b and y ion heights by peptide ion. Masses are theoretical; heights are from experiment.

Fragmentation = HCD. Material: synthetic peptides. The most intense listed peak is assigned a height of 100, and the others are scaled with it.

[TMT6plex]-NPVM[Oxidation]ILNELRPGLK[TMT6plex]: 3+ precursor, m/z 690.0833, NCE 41
-----
m/z: 322.221 | intensity: 9 | assignment: y4 2+
m/z: 344.213 | intensity: 100 | assignment: b1
m/z: 376.276 | intensity: 29 | assignment: y1
m/z: 400.271 | intensity: 4 | assignment: y5 2+
m/z: 441.266 | intensity: 12 | assignment: b2
m/z: 456.813 | intensity: 52 | assignment: y6 2+
m/z: 489.360 | intensity: 7 | assignment: y2
m/z: 521.335 | intensity: 4 | assignment: y7 2+
m/z: 540.334 | intensity: 24 | assignment: b3
m/z: 546.381 | intensity: 14 | assignment: y3
m/z: 578.356 | intensity: 6 | assignment: y8 2+
m/z: 634.898 | intensity: 8 | assignment: y9 2+
m/z: 643.434 | intensity: 90 | assignment: y4
m/z: 687.370 | intensity: 11 | assignment: b4
m/z: 691.440 | intensity: 11 | assignment: y10 2+
m/z: 764.958 | intensity: 2 | assignment: y11 2+
m/z: 799.535 | intensity: 2 | assignment: y5
m/z: 800.454 | intensity: 6 | assignment: b5
m/z: 863.018 | intensity: 4 | assignment: y13 2+
m/z: 912.619 | intensity: 6 | assignment: y6
m/z: 1041.662 | intensity: 3 | assignment: y7
m/z: 1155.705 | intensity: 9 | assignment: y8
m/z: 1268.789 | intensity: 11 | assignment: y9
m/z: 1381.873 | intensity: 6 | assignment: y10
-----

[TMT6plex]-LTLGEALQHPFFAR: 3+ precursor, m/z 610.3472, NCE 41
-----
m/z: 175.119 | intensity: 19 | assignment: y1
m/z: 246.156 | intensity: 4 | assignment: y2
m/z: 319.176 | intensity: 4 | assignment: y5 2+
m/z: 343.254 | intensity: 14 | assignment: b1
m/z: 387.706 | intensity: 2 | assignment: y6 2+
m/z: 393.224 | intensity: 8 | assignment: y3
m/z: 444.302 | intensity: 20 | assignment: b2
m/z: 540.293 | intensity: 13 | assignment: y4
m/z: 557.386 | intensity: 17 | assignment: b3
m/z: 614.407 | intensity: 26 | assignment: b4
m/z: 637.346 | intensity: 100 | assignment: y5
m/z: 743.450 | intensity: 71 | assignment: b5
m/z: 774.405 | intensity: 20 | assignment: y6
m/z: 814.487 | intensity: 62 | assignment: b6
m/z: 902.463 | intensity: 9 | assignment: y7
m/z: 927.571 | intensity: 19 | assignment: b7
m/z: 1015.547 | intensity: 3 | assignment: y8
m/z: 1055.630 | intensity: 9 | assignment: b8
m/z: 1086.584 | intensity: 2 | assignment: y9
m/z: 1272.648 | intensity: 2 | assignment: y11
-----

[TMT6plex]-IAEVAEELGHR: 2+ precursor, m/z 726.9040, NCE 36
-----
m/z: 175.119 | intensity: 100 | assignment: y1
m/z: 312.178 | intensity: 10 | assignment: y2
m/z: 343.254 | intensity: 76 | assignment: b1
m/z: 369.199 | intensity: 12 | assignment: y3
m/z: 414.291 | intensity: 34 | assignment: b2
m/z: 482.283 | intensity: 58 | assignment: y4
m/z: 543.334 | intensity: 60 | assignment: b3
m/z: 611.326 | intensity: 29 | assignment: y5
m/z: 639.848 | intensity: 9 | assignment: b10 2+
m/z: 642.402 | intensity: 35 | assignment: b4
m/z: 713.440 | intensity: 24 | assignment: b5
m/z: 740.369 | intensity: 10 | assignment: y6
m/z: 811.406 | intensity: 24 | assignment: y7
m/z: 842.482 | intensity: 33 | assignment: b6
m/z: 910.474 | intensity: 28 | assignment: y8
m/z: 971.525 | intensity: 42 | assignment: b7
m/z: 1039.517 | intensity: 19 | assignment: y9
m/z: 1084.609 | intensity: 16 | assignment: b8
m/z: 1110.554 | intensity: 69 | assignment: y10
m/z: 1141.630 | intensity: 22 | assignment: b9
m/z: 1278.689 | intensity: 14 | assignment: b10
-----

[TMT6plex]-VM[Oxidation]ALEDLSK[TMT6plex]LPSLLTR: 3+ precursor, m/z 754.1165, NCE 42
-----
m/z: 175.119 | intensity: 79 | assignment: y1
m/z: 276.167 | intensity: 13 | assignment: y2
m/z: 329.239 | intensity: 69 | assignment: b1
m/z: 389.251 | intensity: 7 | assignment: y3
m/z: 476.274 | intensity: 10 | assignment: b2
m/z: 502.335 | intensity: 8 | assignment: y4
m/z: 547.311 | intensity: 12 | assignment: b3
m/z: 578.884 | intensity: 17 | assignment: y8 2+
m/z: 589.367 | intensity: 7 | assignment: y5
m/z: 622.400 | intensity: 14 | assignment: y9 2+
m/z: 660.395 | intensity: 7 | assignment: b4
m/z: 678.942 | intensity: 100 | assignment: y10 2+
m/z: 686.420 | intensity: 76 | assignment: y6
m/z: 731.423 | intensity: 13 | assignment: b9 2+
m/z: 736.456 | intensity: 17 | assignment: y11 2+
m/z: 787.965 | intensity: 9 | assignment: b10 2+
m/z: 799.504 | intensity: 23 | assignment: y7
m/z: 800.977 | intensity: 7 | assignment: y12 2+
m/z: 857.519 | intensity: 13 | assignment: y13 2+
m/z: 893.038 | intensity: 24 | assignment: y14 2+
m/z: 904.465 | intensity: 12 | assignment: b6
m/z: 1243.794 | intensity: 9 | assignment: y9
m/z: 1356.878 | intensity: 5 | assignment: y10
m/z: 1471.905 | intensity: 3 | assignment: y11
-----

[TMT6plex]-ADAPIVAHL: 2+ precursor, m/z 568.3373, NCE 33
-----
m/z: 269.161 | intensity: 97 | assignment: y2
m/z: 301.207 | intensity: 4 | assignment: b1
m/z: 340.198 | intensity: 29 | assignment: y3
m/z: 416.234 | intensity: 27 | assignment: b2
m/z: 439.266 | intensity: 8 | assignment: y4
m/z: 487.271 | intensity: 36 | assignment: b3
m/z: 502.790 | intensity: 23 | assignment: b8 2+
m/z: 584.324 | intensity: 11 | assignment: b4
m/z: 649.403 | intensity: 2 | assignment: y6
m/z: 697.408 | intensity: 74 | assignment: b5
m/z: 720.440 | intensity: 3 | assignment: y7
m/z: 796.477 | intensity: 60 | assignment: b6
m/z: 867.514 | intensity: 100 | assignment: b7
-----

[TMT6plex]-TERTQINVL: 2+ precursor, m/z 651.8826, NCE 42
-----
m/z: 132.102 | intensity: 7 | assignment: y1
m/z: 231.170 | intensity: 12 | assignment: y2
m/z: 331.218 | intensity: 12 | assignment: b1
m/z: 345.213 | intensity: 15 | assignment: y3
m/z: 359.208 | intensity: 13 | assignment: b4 2+
m/z: 423.238 | intensity: 40 | assignment: b5 2+
m/z: 460.260 | intensity: 19 | assignment: b2
m/z: 479.780 | intensity: 15 | assignment: b6 2+
m/z: 536.801 | intensity: 100 | assignment: b7 2+
m/z: 586.335 | intensity: 10 | assignment: b8 2+
m/z: 616.362 | intensity: 4 | assignment: b3
m/z: 717.409 | intensity: 15 | assignment: b4
m/z: 843.505 | intensity: 8 | assignment: y7
m/z: 845.468 | intensity: 11 | assignment: b5
m/z: 958.552 | intensity: 4 | assignment: b6
m/z: 972.547 | intensity: 5 | assignment: y8
m/z: 1072.595 | intensity: 15 | assignment: b7
-----

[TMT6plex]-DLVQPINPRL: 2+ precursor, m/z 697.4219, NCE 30
-----
m/z: 288.203 | intensity: 1 | assignment: y2
m/z: 345.197 | intensity: 100 | assignment: b1
m/z: 385.256 | intensity: 42 | assignment: y3
m/z: 458.281 | intensity: 60 | assignment: b2
m/z: 499.299 | intensity: 9 | assignment: y4
m/z: 557.350 | intensity: 64 | assignment: b3
m/z: 612.383 | intensity: 2 | assignment: y5
m/z: 631.875 | intensity: 42 | assignment: b9 2+
m/z: 685.408 | intensity: 85 | assignment: b4
m/z: 709.436 | intensity: 46 | assignment: y6
m/z: 782.461 | intensity: 3 | assignment: b5
m/z: 837.494 | intensity: 20 | assignment: y7
m/z: 895.545 | intensity: 13 | assignment: b6
m/z: 936.562 | intensity: 16 | assignment: y8
m/z: 1009.588 | intensity: 15 | assignment: b7
m/z: 1049.647 | intensity: 17 | assignment: y9
-----

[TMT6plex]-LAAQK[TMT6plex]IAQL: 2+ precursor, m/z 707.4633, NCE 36
-----
m/z: 132.102 | intensity: 4 | assignment: y1
m/z: 260.160 | intensity: 8 | assignment: y2
m/z: 343.254 | intensity: 58 | assignment: b1
m/z: 414.291 | intensity: 43 | assignment: b2
m/z: 485.328 | intensity: 37 | assignment: b3
m/z: 485.826 | intensity: 99 | assignment: b5 2+
m/z: 542.368 | intensity: 98 | assignment: b6 2+
m/z: 577.887 | intensity: 100 | assignment: b7 2+
m/z: 613.387 | intensity: 26 | assignment: b4
m/z: 641.916 | intensity: 82 | assignment: b8 2+
m/z: 801.540 | intensity: 19 | assignment: y5
m/z: 929.598 | intensity: 18 | assignment: y6
m/z: 970.645 | intensity: 10 | assignment: b5
m/z: 1000.635 | intensity: 33 | assignment: y7
m/z: 1071.672 | intensity: 31 | assignment: y8
-----

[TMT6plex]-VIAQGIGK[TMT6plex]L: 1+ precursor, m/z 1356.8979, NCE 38
-----
m/z: 329.239 | intensity: 100 | assignment: b1
m/z: 442.323 | intensity: 77 | assignment: b2
m/z: 489.360 | intensity: 25 | assignment: y2
m/z: 513.360 | intensity: 71 | assignment: b3
m/z: 546.381 | intensity: 69 | assignment: y3
m/z: 641.418 | intensity: 63 | assignment: b4
m/z: 659.465 | intensity: 18 | assignment: y4
m/z: 698.440 | intensity: 75 | assignment: b5
m/z: 716.487 | intensity: 48 | assignment: y5
m/z: 811.524 | intensity: 28 | assignment: b6
m/z: 844.545 | intensity: 26 | assignment: y6
m/z: 868.545 | intensity: 21 | assignment: b7
m/z: 915.582 | intensity: 37 | assignment: y7
m/z: 1028.667 | intensity: 15 | assignment: y8
m/z: 1225.803 | intensity: 26 | assignment: b8
-----

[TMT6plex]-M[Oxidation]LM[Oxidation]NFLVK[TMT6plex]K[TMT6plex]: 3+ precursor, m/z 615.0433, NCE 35
-----
m/z: 367.270 | intensity: 34 | assignment: y2 2+
m/z: 376.276 | intensity: 100 | assignment: y1
m/z: 377.206 | intensity: 47 | assignment: b1
m/z: 416.805 | intensity: 48 | assignment: y3 2+
m/z: 473.347 | intensity: 54 | assignment: y4 2+
m/z: 490.290 | intensity: 16 | assignment: b2
m/z: 546.881 | intensity: 42 | assignment: y5 2+
m/z: 603.902 | intensity: 71 | assignment: y6 2+
m/z: 637.325 | intensity: 6 | assignment: b3
m/z: 677.420 | intensity: 16 | assignment: y7 2+
m/z: 733.534 | intensity: 70 | assignment: y2
m/z: 733.962 | intensity: 31 | assignment: y8 2+
m/z: 751.368 | intensity: 12 | assignment: b4
m/z: 832.602 | intensity: 65 | assignment: y3
m/z: 898.436 | intensity: 7 | assignment: b5
m/z: 945.686 | intensity: 31 | assignment: y4
m/z: 1011.521 | intensity: 4 | assignment: b6
m/z: 1092.755 | intensity: 10 | assignment: y5
m/z: 1206.797 | intensity: 10 | assignment: y6
m/z: 1467.847 | intensity: 13 | assignment: b8
-----

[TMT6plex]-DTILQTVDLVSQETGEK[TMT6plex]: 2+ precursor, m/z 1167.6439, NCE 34
-----
m/z: 345.197 | intensity: 32 | assignment: b1
m/z: 376.276 | intensity: 58 | assignment: y1
m/z: 446.245 | intensity: 46 | assignment: b2
m/z: 505.318 | intensity: 12 | assignment: y2
m/z: 559.329 | intensity: 91 | assignment: b3
m/z: 562.340 | intensity: 36 | assignment: y3
m/z: 663.387 | intensity: 46 | assignment: y4
m/z: 672.413 | intensity: 87 | assignment: b4
m/z: 792.430 | intensity: 24 | assignment: y5
m/z: 800.472 | intensity: 73 | assignment: b5
m/z: 901.519 | intensity: 38 | assignment: b6
m/z: 920.489 | intensity: 22 | assignment: y6
m/z: 1000.588 | intensity: 29 | assignment: b7
m/z: 1007.521 | intensity: 100 | assignment: y7
m/z: 1106.589 | intensity: 29 | assignment: y8
m/z: 1115.615 | intensity: 74 | assignment: b8
m/z: 1219.673 | intensity: 59 | assignment: y9
m/z: 1228.699 | intensity: 34 | assignment: b9
m/z: 1327.767 | intensity: 41 | assignment: b10
m/z: 1334.700 | intensity: 50 | assignment: y10
m/z: 1433.769 | intensity: 23 | assignment: y11
m/z: 1534.816 | intensity: 24 | assignment: y12
m/z: 1662.875 | intensity: 10 | assignment: y13
-----

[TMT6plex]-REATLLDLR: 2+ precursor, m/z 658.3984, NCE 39
-----
m/z: 175.119 | intensity: 37 | assignment: y1
m/z: 288.203 | intensity: 100 | assignment: y2
m/z: 344.203 | intensity: 2 | assignment: b4 2+
m/z: 386.271 | intensity: 5 | assignment: b1
m/z: 400.745 | intensity: 2 | assignment: b5 2+
m/z: 403.230 | intensity: 1 | assignment: y3
m/z: 457.287 | intensity: 2 | assignment: b6 2+
m/z: 514.801 | intensity: 11 | assignment: b7 2+
m/z: 515.314 | intensity: 5 | assignment: b2
m/z: 586.351 | intensity: 1 | assignment: b3
m/z: 687.399 | intensity: 3 | assignment: b4
m/z: 730.446 | intensity: 1 | assignment: y6
m/z: 800.483 | intensity: 4 | assignment: b5
m/z: 801.483 | intensity: 3 | assignment: y7
m/z: 913.567 | intensity: 4 | assignment: b6
m/z: 1028.594 | intensity: 23 | assignment: b7
-----

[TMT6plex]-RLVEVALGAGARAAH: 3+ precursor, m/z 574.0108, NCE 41
-----
m/z: 156.077 | intensity: 100 | assignment: y1
m/z: 193.639 | intensity: 7 | assignment: b1 2+
m/z: 227.114 | intensity: 6 | assignment: y2
m/z: 250.181 | intensity: 2 | assignment: b2 2+
m/z: 291.659 | intensity: 2 | assignment: y6 2+
m/z: 298.151 | intensity: 6 | assignment: y3
m/z: 299.716 | intensity: 4 | assignment: b3 2+
m/z: 327.178 | intensity: 2 | assignment: y7 2+
m/z: 355.688 | intensity: 5 | assignment: y8 2+
m/z: 364.237 | intensity: 64 | assignment: b4 2+
m/z: 412.230 | intensity: 3 | assignment: y9 2+
m/z: 413.771 | intensity: 26 | assignment: b5 2+
m/z: 449.290 | intensity: 43 | assignment: b6 2+
m/z: 505.832 | intensity: 6 | assignment: b7 2+
m/z: 534.342 | intensity: 11 | assignment: b8 2+
m/z: 569.861 | intensity: 5 | assignment: b9 2+
m/z: 582.311 | intensity: 12 | assignment: y6
m/z: 598.372 | intensity: 7 | assignment: b10 2+
m/z: 633.890 | intensity: 2 | assignment: b11 2+
m/z: 653.348 | intensity: 9 | assignment: y7
m/z: 711.941 | intensity: 3 | assignment: b12 2+
m/z: 727.466 | intensity: 22 | assignment: b4
m/z: 823.453 | intensity: 13 | assignment: y9
m/z: 826.535 | intensity: 10 | assignment: b5
m/z: 894.490 | intensity: 10 | assignment: y10
m/z: 897.572 | intensity: 16 | assignment: b6
m/z: 993.559 | intensity: 2 | assignment: y11
-----

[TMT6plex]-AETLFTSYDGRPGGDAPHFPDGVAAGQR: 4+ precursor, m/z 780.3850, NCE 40
-----
m/z: 175.119 | intensity: 13 | assignment: y1
m/z: 301.207 | intensity: 6 | assignment: b1
m/z: 303.178 | intensity: 1 | assignment: y2
m/z: 360.199 | intensity: 2 | assignment: y3
m/z: 430.250 | intensity: 7 | assignment: b2
m/z: 431.236 | intensity: 4 | assignment: y4
m/z: 435.725 | intensity: 4 | assignment: y9 2+
m/z: 502.273 | intensity: 9 | assignment: y5
m/z: 531.298 | intensity: 12 | assignment: b3
m/z: 601.342 | intensity: 2 | assignment: y6
m/z: 644.382 | intensity: 22 | assignment: b4
m/z: 658.363 | intensity: 43 | assignment: y7
m/z: 701.343 | intensity: 1 | assignment: b18 3+
m/z: 735.875 | intensity: 5 | assignment: b11 2+
m/z: 791.450 | intensity: 12 | assignment: b5
m/z: 870.443 | intensity: 61 | assignment: y9
m/z: 892.498 | intensity: 5 | assignment: b6
m/z: 898.936 | intensity: 100 | assignment: b15 2+
m/z: 920.447 | intensity: 7 | assignment: b25 3+
m/z: 931.456 | intensity: 2 | assignment: y19 2+
m/z: 934.455 | intensity: 43 | assignment: b16 2+
m/z: 979.530 | intensity: 3 | assignment: b7
m/z: 982.981 | intensity: 6 | assignment: b17 2+
m/z: 1017.511 | intensity: 10 | assignment: y10
m/z: 1051.511 | intensity: 4 | assignment: b18 2+
m/z: 1142.593 | intensity: 1 | assignment: b8
m/z: 1154.570 | intensity: 3 | assignment: y11
m/z: 1257.620 | intensity: 10 | assignment: b9
m/z: 1322.660 | intensity: 1 | assignment: y13
-----